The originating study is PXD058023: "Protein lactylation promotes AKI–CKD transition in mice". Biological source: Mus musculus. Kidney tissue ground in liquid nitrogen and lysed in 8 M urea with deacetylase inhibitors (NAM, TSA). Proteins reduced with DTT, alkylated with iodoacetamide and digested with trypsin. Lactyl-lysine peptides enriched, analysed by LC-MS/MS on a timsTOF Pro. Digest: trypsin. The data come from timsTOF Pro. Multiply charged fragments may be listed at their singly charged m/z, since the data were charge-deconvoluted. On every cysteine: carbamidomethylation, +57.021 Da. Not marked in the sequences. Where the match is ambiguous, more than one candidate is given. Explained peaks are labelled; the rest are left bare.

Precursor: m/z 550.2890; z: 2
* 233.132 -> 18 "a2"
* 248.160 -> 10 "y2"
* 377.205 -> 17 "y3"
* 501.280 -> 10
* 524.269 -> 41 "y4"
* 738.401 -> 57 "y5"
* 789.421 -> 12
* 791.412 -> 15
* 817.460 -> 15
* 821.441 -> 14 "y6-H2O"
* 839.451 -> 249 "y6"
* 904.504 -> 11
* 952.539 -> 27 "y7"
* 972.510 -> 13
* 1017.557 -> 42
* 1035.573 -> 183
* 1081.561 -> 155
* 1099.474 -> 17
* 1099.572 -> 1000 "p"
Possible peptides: {"M[Oxidation]LTK[hydroxyisobutyryl]FETK": "90%"}
Molecular formula: C49H82N10O16S
Precursor error: +0.3 ppm
Matched intensity: 75%
Protein's organism: Mus musculus
Neutral mass: 1098.563 Da